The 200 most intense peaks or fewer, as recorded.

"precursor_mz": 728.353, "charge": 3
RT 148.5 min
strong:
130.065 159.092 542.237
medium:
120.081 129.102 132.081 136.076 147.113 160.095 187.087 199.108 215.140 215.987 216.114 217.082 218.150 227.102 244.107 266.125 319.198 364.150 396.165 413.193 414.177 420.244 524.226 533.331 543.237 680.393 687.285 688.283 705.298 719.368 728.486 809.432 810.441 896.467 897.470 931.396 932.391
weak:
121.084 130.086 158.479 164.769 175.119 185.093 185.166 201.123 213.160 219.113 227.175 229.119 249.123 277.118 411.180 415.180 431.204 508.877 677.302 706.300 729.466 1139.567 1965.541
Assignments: {"147.113": "y1 +K", "218.150": "y2 +A", "319.198": "y3 +T", "420.244": "y4 +T", "533.331": "y5 +L", "680.393": "y6 +F", "809.432": "y7 +E", "896.467": "y8 +S", "1139.567": "y10 +GW", "277.118": "b2 +EF", "414.177": "b3 +H", "542.237": "b4 +Q", "705.298": "b5 +Y", "931.396": "b7 +PE", "129.102": "y1-H2O", "130.086": "y1-NH3", "201.123": "y2-NH3", "396.165": "b3-H2O", "524.226": "b4-H2O", "687.285": "b5-H2O", "249.123": "a2", "677.302": "a5", "199.108": "PE-CO internal", "215.140": "LT internal", "216.114": "GW-CO internal", "217.082": "SE internal", "227.102": "PE internal", "244.107": "GW internal", "266.125": "HQ internal", "364.150": "SEF internal", "413.193": "FHQ internal", "120.081": "F immonium", "136.076": "Y immonium", "159.092": "W immonium", "121.084": "F immonium iso1", "160.095": "W immonium iso1", "415.180": "b3 iso1", "543.237": "b4 iso1", "688.283": "b5-H2O iso1", "706.300": "b5 iso1", "810.441": "y7 iso1", "897.470": "y8 iso1"}
Matches:
1. EFHQYPEIGWSEFLTTAK | 0.99
Elemental formula: C103H143N23O30
Explained intensity: 77%
Cleavages seen: 14 of 17
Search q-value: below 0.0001
Measured neutral mass: 2182.037 Da
Order taken from the database: E1-F2, P6-E7, G9-W10

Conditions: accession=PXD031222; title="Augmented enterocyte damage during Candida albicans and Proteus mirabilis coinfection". The study's record names Candida albicans and Proteus mirabilis HI4320. The sample: strain: HI4320; medium: KBM cell culture medium; treatment: none (unconditioned medium); time: 5 h. Protease used: trypsin. The instrument in this experiment was Q Exactive HF.